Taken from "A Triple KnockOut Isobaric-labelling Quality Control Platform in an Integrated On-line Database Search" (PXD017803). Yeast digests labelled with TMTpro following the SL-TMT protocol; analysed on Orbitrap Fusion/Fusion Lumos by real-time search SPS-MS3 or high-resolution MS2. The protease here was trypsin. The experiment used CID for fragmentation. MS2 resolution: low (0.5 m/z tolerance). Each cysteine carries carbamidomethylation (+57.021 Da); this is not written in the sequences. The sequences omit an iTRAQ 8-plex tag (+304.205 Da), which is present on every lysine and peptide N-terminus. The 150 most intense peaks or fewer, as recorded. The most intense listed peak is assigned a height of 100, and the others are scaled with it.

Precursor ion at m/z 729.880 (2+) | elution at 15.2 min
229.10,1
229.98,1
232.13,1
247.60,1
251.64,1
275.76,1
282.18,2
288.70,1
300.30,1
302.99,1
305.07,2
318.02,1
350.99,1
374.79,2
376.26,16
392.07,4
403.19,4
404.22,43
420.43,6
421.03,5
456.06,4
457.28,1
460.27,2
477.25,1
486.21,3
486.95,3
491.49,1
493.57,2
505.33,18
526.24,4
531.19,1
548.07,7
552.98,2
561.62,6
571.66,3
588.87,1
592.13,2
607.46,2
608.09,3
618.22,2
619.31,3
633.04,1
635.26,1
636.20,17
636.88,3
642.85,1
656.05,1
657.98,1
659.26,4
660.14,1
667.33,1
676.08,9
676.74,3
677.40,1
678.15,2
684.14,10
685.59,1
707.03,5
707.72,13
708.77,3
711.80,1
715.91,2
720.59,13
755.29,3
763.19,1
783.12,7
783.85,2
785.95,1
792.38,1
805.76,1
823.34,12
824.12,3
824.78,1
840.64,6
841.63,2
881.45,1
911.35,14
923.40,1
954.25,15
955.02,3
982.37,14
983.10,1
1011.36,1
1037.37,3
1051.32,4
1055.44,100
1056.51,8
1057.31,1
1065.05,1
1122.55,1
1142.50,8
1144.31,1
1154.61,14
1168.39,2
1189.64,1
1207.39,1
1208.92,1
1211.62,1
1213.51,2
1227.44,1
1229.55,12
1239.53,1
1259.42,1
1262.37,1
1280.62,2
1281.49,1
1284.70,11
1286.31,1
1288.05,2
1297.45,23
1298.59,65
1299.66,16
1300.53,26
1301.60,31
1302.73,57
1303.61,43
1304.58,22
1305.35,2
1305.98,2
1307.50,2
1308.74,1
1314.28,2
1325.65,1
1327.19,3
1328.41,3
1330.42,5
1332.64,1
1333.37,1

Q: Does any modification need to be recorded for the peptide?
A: None.

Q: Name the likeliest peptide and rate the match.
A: {"VTMFGAACAAR": 0.99}

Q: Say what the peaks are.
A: 376.26: a(1); 404.22: b(1); 505.33: b(2); 548.07: y(5); 618.22: b(3)-H2O; 636.20: b(3); 659.26: y(7)-NH3; 660.14: y(7)-NH3 13C; 676.08: y(7); 720.59: prec-H2O^2; 755.29: a(4); 823.34: y(8); 911.35: b(6); 954.25: y(9); 982.37: b(7); 1037.37: y(10)-H2O; 1055.44: y(10); 1056.51: y(10) 13C; 1142.50: b(8); 1284.70: b(10)